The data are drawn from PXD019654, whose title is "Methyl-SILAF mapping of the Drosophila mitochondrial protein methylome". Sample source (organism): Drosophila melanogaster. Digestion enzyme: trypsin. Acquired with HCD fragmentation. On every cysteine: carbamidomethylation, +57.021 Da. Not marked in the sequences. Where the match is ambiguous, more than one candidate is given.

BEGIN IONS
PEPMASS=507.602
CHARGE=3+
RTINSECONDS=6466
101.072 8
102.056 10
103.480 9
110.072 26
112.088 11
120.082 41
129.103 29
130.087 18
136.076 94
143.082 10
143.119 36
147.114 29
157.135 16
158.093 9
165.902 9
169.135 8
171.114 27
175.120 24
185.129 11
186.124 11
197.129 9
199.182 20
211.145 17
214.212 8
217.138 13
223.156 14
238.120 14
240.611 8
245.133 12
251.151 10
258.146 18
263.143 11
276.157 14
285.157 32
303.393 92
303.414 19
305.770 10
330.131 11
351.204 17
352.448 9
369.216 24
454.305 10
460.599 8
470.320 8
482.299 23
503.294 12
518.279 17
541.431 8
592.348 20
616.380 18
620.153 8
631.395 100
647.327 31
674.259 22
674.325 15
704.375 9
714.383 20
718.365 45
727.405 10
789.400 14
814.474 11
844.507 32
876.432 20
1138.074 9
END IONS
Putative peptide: LPGTIYSAAEEIEK (confidence 0.99)
Modifications: none | Chemical formula: C68H109N15O24 | Explained intensity: 36% | Protein match: Hydroxysteroid dehydrogenase-like protein 2 (Hsdl2, Q9VB10) | Location: 49-62
Ions assigned: 102.056 imm(E), 129.103 y1-H2O, 130.087 y1-NH3, 136.076 imm(Y), 147.114 y1, 211.145 b2, 258.146 y2-H2O, 276.157 y2, 330.131 internal AEE, 351.204 b4-H2O, 369.216 b4, 454.305 a5, 482.299 b5, 518.279 y4, 647.327 y5, 714.383 b7-H2O, 718.365 y6, 789.400 y7, 876.432 y8